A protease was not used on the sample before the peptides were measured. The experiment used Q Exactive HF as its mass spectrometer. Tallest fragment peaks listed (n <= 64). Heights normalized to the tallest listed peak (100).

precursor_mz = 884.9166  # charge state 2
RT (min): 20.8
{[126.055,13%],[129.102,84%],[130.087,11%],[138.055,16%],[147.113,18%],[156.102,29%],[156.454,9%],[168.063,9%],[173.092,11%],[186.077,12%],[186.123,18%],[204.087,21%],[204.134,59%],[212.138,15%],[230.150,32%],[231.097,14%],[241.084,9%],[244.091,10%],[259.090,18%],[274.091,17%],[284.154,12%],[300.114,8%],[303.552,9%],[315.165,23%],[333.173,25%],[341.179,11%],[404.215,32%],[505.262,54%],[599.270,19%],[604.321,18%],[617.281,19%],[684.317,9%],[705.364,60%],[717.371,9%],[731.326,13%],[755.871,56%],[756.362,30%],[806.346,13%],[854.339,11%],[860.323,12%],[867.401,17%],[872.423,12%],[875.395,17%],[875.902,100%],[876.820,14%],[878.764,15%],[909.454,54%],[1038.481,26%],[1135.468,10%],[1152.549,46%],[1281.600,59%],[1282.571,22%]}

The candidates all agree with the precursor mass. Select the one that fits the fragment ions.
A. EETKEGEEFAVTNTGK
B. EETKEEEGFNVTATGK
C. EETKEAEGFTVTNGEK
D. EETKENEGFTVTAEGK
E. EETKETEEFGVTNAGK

D: EETKENEGFTVTAEGK. Count of matched b and y ions: 7 for A, 7 for B, 7 for C, 14 for D and 7 for E.

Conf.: 0.99
Annotated peaks:
y1-18 129.102
y1-17 130.087
y1 147.113
int(TA) 173.092
y2-18 186.123
y2 204.134
int(TK-18) 212.138
int(TK) 230.150
a2 231.097
b2-18 241.084
int(EN) 244.091
b2 259.090
y3-18 315.165
y3 333.173
y4 404.215
y5 505.262
b5-18 599.270
y6 604.321
b5 617.281
y7 705.364
b6 731.326
y14^2 755.871
prec-18^2 875.902
y9 909.454
y11 1152.549
y12 1281.600